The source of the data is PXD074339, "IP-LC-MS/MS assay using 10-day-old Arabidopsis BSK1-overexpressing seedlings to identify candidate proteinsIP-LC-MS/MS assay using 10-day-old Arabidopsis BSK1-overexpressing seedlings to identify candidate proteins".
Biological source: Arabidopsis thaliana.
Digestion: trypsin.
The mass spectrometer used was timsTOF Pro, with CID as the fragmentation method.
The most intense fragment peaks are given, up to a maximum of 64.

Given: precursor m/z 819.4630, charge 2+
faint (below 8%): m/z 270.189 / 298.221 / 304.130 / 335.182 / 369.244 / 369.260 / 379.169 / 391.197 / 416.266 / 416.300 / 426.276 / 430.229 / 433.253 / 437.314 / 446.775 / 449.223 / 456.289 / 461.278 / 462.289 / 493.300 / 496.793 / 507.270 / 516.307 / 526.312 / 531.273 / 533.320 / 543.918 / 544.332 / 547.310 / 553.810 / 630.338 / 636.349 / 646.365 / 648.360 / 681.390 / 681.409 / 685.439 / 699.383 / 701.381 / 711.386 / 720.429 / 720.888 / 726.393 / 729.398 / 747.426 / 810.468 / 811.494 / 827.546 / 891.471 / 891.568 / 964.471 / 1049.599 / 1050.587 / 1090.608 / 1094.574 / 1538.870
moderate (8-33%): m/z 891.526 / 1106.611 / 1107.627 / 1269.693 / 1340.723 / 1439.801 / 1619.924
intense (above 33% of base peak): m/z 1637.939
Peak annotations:
- y3 +QLR, 416.266
- y4 +Q, 544.332
- y5 +H, 681.390
- y7 +PI, 891.526
- y8++ +T, 496.793
- y9 +G, 1049.599
- y10 +G, 1106.611
- y10++, 553.810
- y11 +Y, 1269.693
- y12 +A, 1340.723
- y13 +V, 1439.801
- y14 +V, 1538.870
- b3 +VVV, 298.221
- b4 +A, 369.260
- b7 +YGG, 646.365
- b8 +T, 747.426
- y9-H2O++, 516.307
- y13-H2O++, 711.386
- b8-H2O, 729.398
- parent-H2O++, 810.468
- parent, 1637.939
- int(YGGT), 379.169
- int(VVAY), 433.253
Putative peptide: VVVAYGGTPIHQQLR (confidence 99%)
Modified residues: none
Chemical formula: C74H120N22O20
Cleavages seen: 11 of 14
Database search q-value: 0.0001
Neutral mass: 1636.911 Da